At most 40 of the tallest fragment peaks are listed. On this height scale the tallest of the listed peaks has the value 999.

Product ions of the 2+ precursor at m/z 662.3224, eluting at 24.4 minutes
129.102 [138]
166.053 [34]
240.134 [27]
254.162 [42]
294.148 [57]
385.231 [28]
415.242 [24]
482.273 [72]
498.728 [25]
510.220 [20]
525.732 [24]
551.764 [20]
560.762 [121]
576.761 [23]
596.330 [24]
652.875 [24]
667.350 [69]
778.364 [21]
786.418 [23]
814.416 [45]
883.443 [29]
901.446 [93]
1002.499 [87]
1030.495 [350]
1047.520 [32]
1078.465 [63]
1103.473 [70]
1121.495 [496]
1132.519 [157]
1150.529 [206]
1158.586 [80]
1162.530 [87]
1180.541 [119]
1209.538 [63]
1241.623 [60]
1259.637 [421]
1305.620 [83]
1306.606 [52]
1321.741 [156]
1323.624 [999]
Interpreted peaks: 166.053 -> y1 +M[+15.9949]; 294.148 -> y2 +K; 510.220 -> y4 +SE; 254.162 -> b2 +RP; 482.273 -> b4 +ID; 667.350 -> b6 +GQ; 814.416 -> b7 +F; 901.446 -> b8 +S; 1030.495 -> b9 +E; 1158.586 -> b10 +K; 883.443 -> b8-H2O; 1002.499 -> a9; 1323.624 -> precursor
Candidate: RPIDGQFSEKM[+15.9949] 0.99
Modifications: oxidation on M11
Calculated monoisotopic mass: 1322.6289 Da
Source protein: A disintegrin and metalloproteinase with thrombospondin motifs 12 (ADAMTS12, P58397)
Order not shown by the fragments: R1-P2, I3-D4, G5-Q6

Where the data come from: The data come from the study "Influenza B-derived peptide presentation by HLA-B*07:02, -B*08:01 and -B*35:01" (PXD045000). Sample organism: Homo sapiens. Experimental condition: strain: C1R.B*07:02; material: B-lymphoblastoid cells; genotype: transfected with HLA-B*07:02; treatment: uninfected; extract: HLA class I peptides immunopurified with W6/32 antibody; fraction: pool 3. Enzyme field: none; sample not digested. Acquisition was done on Q Exactive.